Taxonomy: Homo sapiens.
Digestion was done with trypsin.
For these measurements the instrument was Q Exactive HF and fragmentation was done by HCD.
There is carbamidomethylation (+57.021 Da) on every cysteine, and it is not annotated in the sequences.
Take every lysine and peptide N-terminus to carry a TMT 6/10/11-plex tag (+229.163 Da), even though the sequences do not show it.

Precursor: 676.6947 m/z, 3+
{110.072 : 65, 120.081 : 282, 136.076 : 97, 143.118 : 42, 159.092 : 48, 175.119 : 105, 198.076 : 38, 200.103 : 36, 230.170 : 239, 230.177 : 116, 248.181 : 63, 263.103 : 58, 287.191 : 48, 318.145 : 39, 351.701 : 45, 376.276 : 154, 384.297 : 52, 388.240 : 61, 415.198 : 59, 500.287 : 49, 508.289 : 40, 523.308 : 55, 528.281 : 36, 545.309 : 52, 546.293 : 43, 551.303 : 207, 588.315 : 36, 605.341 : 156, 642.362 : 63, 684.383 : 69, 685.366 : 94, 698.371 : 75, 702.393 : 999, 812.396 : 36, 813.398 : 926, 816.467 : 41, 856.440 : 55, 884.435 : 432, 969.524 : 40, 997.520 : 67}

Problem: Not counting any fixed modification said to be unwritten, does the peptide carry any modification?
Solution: The answer is no.

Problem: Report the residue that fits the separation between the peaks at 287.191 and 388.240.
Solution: The two peaks differ by 101.049; this matches threonine (T), residue mass 101.048.

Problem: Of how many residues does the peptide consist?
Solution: 16 amino acid residues.

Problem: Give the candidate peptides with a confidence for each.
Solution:
* GTYFDAIITDPPYGIR: 99%

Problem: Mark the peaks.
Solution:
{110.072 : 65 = ?, 120.081 : 282 = F immonium, 136.076 : 97 = Y immonium, 143.118 : 42 = ?, 159.092 : 48 = ?, 175.119 : 105 = y1, 198.076 : 38 = ?, 200.103 : 36 = ?, 230.170 : 239 = cleaved tag, 230.177 : 116 = ?, 248.181 : 63 = ?, 263.103 : 58 = internal FD, 287.191 : 48 = b1, 318.145 : 39 = internal PYG, 351.701 : 45 = y6²⁺, 376.276 : 154 = ?, 384.297 : 52 = ?, 388.240 : 61 = b2, 415.198 : 59 = internal PPYG, 500.287 : 49 = ?, 508.289 : 40 = y4, 523.308 : 55 = a3, 528.281 : 36 = internal PPYGI, 545.309 : 52 = ?, 546.293 : 43 = ?, 551.303 : 207 = b3, 588.315 : 36 = y5-NH3, 605.341 : 156 = y5, 642.362 : 63 = ?, 684.383 : 69 = ?, 685.366 : 94 = y6-NH3, 698.371 : 75 = b4, 702.393 : 999 = y6, 812.396 : 36 = ?, 813.398 : 926 = b5, 816.467 : 41 = ?, 856.440 : 55 = a6, 884.435 : 432 = b6, 969.524 : 40 = a7, 997.520 : 67 = b7}

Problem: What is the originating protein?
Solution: tRNA (guanine(10)-N(2))-methyltransferase TRMT11 (TRMT11, Q7Z4G4), residues 299 to 314.

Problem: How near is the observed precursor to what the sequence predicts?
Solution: The calculated m/z is 676.6928, so the error is +2.8 ppm.

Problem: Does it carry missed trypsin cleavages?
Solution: None present.

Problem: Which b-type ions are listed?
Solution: b1, b2, b3, b4, b5, b6 and b7.